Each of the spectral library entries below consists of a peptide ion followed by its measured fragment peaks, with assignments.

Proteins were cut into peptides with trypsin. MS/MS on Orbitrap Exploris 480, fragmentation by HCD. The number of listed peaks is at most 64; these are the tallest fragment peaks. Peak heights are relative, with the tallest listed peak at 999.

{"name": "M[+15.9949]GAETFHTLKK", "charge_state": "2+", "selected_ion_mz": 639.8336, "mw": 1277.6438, "mz_array": [101.072, 129.103, 130.087, 147.114, 175.120, 177.071, 200.141, 205.065, 248.108, 275.210, 276.103, 330.178, 343.211, 347.210, 388.296, 402.246, 475.243, 489.341, 505.281, 510.420, 510.768, 526.526, 560.797, 566.309, 576.936, 585.306, 598.825, 599.324, 607.833, 621.373, 622.360, 626.406, 630.809, 692.344, 773.475, 821.388, 874.524, 902.365, 985.538, 1003.566, 1004.554, 1009.547, 1074.594, 1131.617, 1132.601], "intensity_array": [146, 867, 163, 422, 386, 170, 144, 601, 115, 218, 577, 166, 606, 153, 129, 120, 117, 245, 299, 128, 163, 107, 129, 137, 123, 300, 314, 558, 999, 193, 547, 180, 500, 349, 206, 471, 401, 136, 201, 610, 202, 493, 198, 271, 241], "annotation": ["", "y1-H2O", "y1-NH3", "y1", "", "a2", "", "b2", "a3", "y2", "b3", "", "", "", "y3", "", "", "y4", "", "", "", "", "", "y10++", "", "", "", "", "p-CH4SO++", "", "", "y5", "", "", "y6", "", "y7", "", "y8-H2O", "y8", "", "", "y9", "y10", ""]}
Confidence: 0.99

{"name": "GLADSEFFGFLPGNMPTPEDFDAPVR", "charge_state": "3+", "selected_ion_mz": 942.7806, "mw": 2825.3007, "mz_array": [104.054, 120.081, 138.184, 143.119, 155.083, 171.114, 175.121, 199.109, 227.104, 241.131, 242.152, 269.126, 324.168, 342.133, 352.167, 354.217, 357.180, 371.242, 372.172, 382.212, 383.144, 400.167, 437.253, 442.280, 504.252, 513.255, 523.254, 555.248, 557.307, 573.258, 573.777, 598.266, 613.298, 622.302, 687.827, 702.317, 704.379, 717.344, 720.326, 812.876, 813.377, 819.401, 821.884, 864.418, 867.394, 869.422, 869.926, 878.428, 924.415, 948.451, 1014.478, 1037.504, 1045.501, 1053.475, 1071.481, 1146.547, 1156.571, 1166.556, 1184.566, 1225.598, 1243.604, 1374.638, 1624.740, 1642.771], "intensity_array": [97, 78, 39, 85, 32, 155, 44, 128, 38, 67, 32, 416, 87, 31, 71, 35, 36, 120, 104, 35, 35, 183, 37, 320, 39, 66, 551, 34, 83, 57, 53, 72, 44, 87, 44, 37, 169, 43, 66, 103, 144, 169, 402, 30, 44, 32, 39, 141, 46, 70, 31, 33, 747, 61, 117, 139, 43, 61, 102, 131, 999, 52, 30, 56], "annotation": ["Imm-M", "Imm-F", "", "a2", "int. PG", "b2", "y1", "int. PT", "int. PE", "", "b3", "int. PGN", "", "int. PED", "int. FFG", "y3-NH3", "b4", "y3", "", "int. LPGN", "", "int. PGNM", "", "y4", "", "", "y9++", "b6-H2O", "y5", "b6", "y10++", "int. PGNMPT", "y11-H2O++", "y11++", "y12++", "b7-H2O", "y6", "", "b7", "y15-H2O++", "y15-NH3++", "y7", "y15++", "", "b8", "y16-H2O++", "y16-NH3++", "y16++", "b9", "y8", "", "", "y9", "b10-H2O", "b10", "y10", "a11", "b11-H2O", "b11", "y11-H2O", "y11", "y12", "y15-H2O", "y15"]}
Confidence: 0.99